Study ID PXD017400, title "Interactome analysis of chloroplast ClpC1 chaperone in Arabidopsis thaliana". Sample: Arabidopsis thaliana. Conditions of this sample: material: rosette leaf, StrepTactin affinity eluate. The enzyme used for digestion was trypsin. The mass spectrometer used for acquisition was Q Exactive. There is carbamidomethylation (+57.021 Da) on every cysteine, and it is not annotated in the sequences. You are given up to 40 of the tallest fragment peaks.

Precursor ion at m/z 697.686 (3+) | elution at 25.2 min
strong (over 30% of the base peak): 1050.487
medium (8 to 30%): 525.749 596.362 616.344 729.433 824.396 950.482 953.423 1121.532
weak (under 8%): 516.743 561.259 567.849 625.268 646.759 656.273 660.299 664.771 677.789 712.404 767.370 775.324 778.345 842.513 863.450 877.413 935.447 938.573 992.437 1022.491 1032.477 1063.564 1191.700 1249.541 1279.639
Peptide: GQM[+15.9949]STKEVDEQILNIQNK (prob. 0.90)
Formula: C86H147N25O33S
Explained intensity: 16%
Cleavages seen: 6 of 17
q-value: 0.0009
Measured neutral mass: 2090.036 Da
Ions assigned:
y5 616.34
y6 729.43
y7 842.51
b7 778.35
b8 877.41
b9 992.44
b11 1249.54
b11^2 625.27
y6-17 712.40
Probable co-eluting peptide: LSELSSSQVDSLK, 2+, precursor 696.87. Ions: y8 863.45, y9 950.48, y10 1063.56, y12 1279.64